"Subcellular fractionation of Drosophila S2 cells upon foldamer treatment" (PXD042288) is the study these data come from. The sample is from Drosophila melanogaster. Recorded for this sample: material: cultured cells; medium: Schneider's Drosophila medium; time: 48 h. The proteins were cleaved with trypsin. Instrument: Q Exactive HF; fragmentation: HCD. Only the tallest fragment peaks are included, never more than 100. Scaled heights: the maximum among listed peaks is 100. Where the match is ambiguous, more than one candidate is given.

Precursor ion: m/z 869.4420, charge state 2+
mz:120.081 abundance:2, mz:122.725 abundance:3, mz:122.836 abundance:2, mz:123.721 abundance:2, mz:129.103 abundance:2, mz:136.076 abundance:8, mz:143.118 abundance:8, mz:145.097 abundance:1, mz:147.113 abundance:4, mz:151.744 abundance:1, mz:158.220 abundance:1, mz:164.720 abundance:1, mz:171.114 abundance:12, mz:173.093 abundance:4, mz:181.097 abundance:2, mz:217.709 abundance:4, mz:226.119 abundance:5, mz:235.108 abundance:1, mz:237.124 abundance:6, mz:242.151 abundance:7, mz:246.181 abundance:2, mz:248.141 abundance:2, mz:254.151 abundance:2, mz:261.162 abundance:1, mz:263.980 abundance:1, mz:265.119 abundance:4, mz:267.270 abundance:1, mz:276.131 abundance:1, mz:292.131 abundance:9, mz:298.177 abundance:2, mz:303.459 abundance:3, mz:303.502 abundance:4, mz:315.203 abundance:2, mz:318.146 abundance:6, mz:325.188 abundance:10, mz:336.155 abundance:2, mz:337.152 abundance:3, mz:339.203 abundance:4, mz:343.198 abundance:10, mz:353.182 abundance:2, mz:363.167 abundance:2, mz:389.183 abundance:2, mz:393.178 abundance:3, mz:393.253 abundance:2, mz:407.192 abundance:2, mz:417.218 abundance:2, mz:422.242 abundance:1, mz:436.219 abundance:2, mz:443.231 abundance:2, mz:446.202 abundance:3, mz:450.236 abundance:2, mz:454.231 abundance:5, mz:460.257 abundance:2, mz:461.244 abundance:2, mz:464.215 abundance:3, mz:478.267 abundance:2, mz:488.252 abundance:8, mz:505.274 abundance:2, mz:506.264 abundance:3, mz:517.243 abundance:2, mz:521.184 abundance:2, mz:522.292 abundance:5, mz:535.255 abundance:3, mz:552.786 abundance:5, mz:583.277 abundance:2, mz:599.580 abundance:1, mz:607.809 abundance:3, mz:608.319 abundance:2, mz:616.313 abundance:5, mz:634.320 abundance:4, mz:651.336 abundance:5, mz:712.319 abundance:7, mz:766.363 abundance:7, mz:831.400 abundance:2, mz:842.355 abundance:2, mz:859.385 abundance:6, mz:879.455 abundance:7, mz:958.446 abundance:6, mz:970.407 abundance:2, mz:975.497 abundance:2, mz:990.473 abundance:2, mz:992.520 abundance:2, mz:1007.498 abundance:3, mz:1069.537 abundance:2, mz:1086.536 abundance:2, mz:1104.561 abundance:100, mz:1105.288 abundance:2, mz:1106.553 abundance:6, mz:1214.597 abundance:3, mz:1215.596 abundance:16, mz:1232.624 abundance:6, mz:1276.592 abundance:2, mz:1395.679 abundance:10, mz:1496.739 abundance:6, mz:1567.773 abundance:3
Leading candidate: AVATYQPQIDEEFVK
Reliability: high
Chemical formula: C79H120N18O26
Precursor mass error: +4.2 ppm
Explained intensity: 77%
Bonds covered: 13 of 14
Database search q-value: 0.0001
Organism: Drosophila melanogaster
Fragment assignments:
- 120.081: imm F
- 129.103: y1-H2O
- 136.076: imm Y
- 143.118: a2
- 145.097: internal AT-CO
- 147.113: y1
- 171.114: b2
- 173.093: internal AT
- 226.119: internal QP
- 237.124: internal TY-CO
- 242.151: b3
- 246.181: y2
- 265.119: internal TY
- 292.131: internal YQ
- 315.203: a4
- 318.146: internal ATY-H2O
- 325.188: b4-H2O
- 336.155: internal ATY
- 339.203: internal PQI
- 343.198: b4
- 389.183: internal YQP
- 393.178: internal TYQ
- 393.253: y3
- 454.231: internal PQID
- 464.215: internal ATYQ
- 478.267: a5
- 488.252: b5-H2O
- 505.274: y4-NH3
- 506.264: b5
- 517.243: internal YQPQ
- 522.292: y4
- 552.786: y9 2+
- 583.277: internal PQIDE
- 607.809: y10-H2O 2+
- 616.313: b6-H2O
- 634.320: b6
- 651.336: y5
- 712.319: internal PQIDEE
- 766.363: y6
- 879.455: y7
- 990.473: y8-NH3
- 1007.498: y8
- 1069.537: b10-H2O
- 1086.536: y9-H2O
- 1104.561: y9
- 1214.597: y10-H2O
- 1215.596: y10-NH3
- 1232.624: y10
- 1395.679: y11
- 1496.739: y12
- 1567.773: y13